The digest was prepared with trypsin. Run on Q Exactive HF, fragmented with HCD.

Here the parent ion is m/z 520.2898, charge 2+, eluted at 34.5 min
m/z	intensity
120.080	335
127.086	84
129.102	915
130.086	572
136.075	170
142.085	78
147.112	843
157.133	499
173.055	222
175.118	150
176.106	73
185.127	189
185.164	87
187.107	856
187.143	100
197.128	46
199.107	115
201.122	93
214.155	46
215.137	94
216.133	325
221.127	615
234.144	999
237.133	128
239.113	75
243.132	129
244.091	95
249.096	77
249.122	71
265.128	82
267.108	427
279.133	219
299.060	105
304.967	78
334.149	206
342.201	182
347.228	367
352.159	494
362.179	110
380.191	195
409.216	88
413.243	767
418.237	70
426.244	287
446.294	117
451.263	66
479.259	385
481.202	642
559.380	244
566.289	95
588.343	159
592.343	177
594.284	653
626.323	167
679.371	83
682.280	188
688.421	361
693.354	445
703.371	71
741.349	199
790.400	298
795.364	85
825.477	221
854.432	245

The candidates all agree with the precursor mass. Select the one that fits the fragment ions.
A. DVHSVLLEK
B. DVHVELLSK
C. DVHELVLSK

(C)
Matching the b and y ions to the spectrum gives 5 for A, 8 for B and 12 for C.

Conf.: secure, 99%
Labelled peaks: {"y1": 147.11, "y2": 234.14, "y3": 347.23, "y4": 446.29, "y5": 559.38, "y6": 688.42, "y7": 825.48, "y7 2+": 413.24, "b3": 352.16, "b4": 481.20, "b5": 594.28, "b6": 693.35, "y1-H2O": 129.10, "y1-NH3": 130.09, "y2-H2O": 216.13, "y4-NH3 2+": 215.14, "b3-H2O": 334.15, "a2": 187.11, "a5": 566.29, "int(LS)": 201.12, "int(VH)": 237.13, "int(HE-CO)": 239.11, "int(EL)": 243.13, "int(HE-H2O)": 249.10, "int(HE)": 267.11, "int(ELV)": 342.20, "int(HEL-H2O)": 362.18, "int(HEL)": 380.19, "int(VHEL)": 479.26}